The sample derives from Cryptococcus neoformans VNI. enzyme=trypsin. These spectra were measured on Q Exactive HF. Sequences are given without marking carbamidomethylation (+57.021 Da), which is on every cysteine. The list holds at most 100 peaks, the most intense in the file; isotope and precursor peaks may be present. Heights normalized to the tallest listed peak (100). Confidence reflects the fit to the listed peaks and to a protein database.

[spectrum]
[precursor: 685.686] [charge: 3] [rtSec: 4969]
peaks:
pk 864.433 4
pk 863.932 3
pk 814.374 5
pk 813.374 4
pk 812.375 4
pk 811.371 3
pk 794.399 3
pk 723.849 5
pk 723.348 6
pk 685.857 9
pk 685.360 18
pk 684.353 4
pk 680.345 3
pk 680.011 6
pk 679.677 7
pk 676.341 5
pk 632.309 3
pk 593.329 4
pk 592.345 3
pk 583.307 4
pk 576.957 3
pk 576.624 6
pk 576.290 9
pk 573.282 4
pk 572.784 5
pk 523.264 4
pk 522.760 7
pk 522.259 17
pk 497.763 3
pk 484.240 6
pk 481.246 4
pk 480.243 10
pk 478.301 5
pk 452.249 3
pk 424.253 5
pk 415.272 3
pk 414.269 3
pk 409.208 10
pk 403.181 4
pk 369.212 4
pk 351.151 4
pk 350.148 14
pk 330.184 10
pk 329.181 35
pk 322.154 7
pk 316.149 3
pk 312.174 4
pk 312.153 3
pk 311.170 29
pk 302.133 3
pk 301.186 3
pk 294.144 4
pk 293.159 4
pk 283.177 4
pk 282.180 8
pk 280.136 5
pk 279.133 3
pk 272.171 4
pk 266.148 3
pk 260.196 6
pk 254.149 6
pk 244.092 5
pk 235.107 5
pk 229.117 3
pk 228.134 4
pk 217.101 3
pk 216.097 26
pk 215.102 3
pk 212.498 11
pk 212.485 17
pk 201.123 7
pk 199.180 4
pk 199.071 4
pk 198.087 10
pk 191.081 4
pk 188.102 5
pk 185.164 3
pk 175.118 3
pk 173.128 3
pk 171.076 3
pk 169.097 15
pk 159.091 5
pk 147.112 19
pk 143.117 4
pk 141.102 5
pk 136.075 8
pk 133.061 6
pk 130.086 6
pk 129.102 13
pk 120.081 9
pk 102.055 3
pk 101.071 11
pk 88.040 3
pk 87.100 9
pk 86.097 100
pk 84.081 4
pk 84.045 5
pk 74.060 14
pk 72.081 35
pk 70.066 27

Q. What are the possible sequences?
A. QSLPAISDVTPESHDAFIK, almost certain, 99%

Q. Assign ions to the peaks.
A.
m/z 70.066: immonium P
m/z 72.081: immonium V
m/z 74.060: y1++
m/z 84.045: immonium E-H2O
m/z 84.081: immonium K-NH3
m/z 86.097: immonium L/I
m/z 87.100: immonium L/I isotope
m/z 88.040: immonium D
m/z 101.071: a1
m/z 102.055: immonium E
m/z 120.081: immonium F
m/z 129.102: y1-H2O
m/z 130.086: y1-NH3
m/z 141.102: int(PA-CO)
m/z 147.112: y1
m/z 169.097: int(PA)
m/z 173.128: int(SL-CO)
m/z 188.102: a2
m/z 198.087: b2-H2O
m/z 199.071: b2-NH3
m/z 201.123: int(SL)
m/z 215.102: int(DV)
m/z 216.097: b2
m/z 217.101: b2 isotope
m/z 260.196: y2
m/z 282.180: int(LPA)
m/z 301.186: a3
m/z 302.133: int(SDV)
m/z 311.170: b3-H2O
m/z 312.153: b3-NH3
m/z 312.174: b3-H2O isotope
m/z 316.149: int(ISD)
m/z 329.181: b3
m/z 330.184: b3 isotope
m/z 369.212: int(SLPA)
m/z 403.181: int(SDVT)
m/z 409.208: y7++
m/z 478.301: y4
m/z 480.243: b5-NH3
m/z 481.246: b5-NH3 isotope
m/z 484.240: int(PAISD)
m/z 522.259: y9++
m/z 522.760: y9++ isotope
m/z 523.264: y9++ 2nd isotope
m/z 572.784: y10++
m/z 573.282: y10++ isotope
m/z 576.290: y16+++
m/z 576.624: y16+++ isotope
m/z 576.957: y16+++ 2nd isotope
m/z 583.307: int(PAISDV)
m/z 592.345: b6-H2O
m/z 593.329: y5
m/z 679.677: p-H2O+++
m/z 680.011: p-H2O+++ isotope
m/z 680.345: p-H2O+++ 2nd isotope
m/z 723.348: y13++
m/z 723.849: y13++ isotope
m/z 794.399: b8-H2O
m/z 863.932: y16++
m/z 864.433: y16++ isotope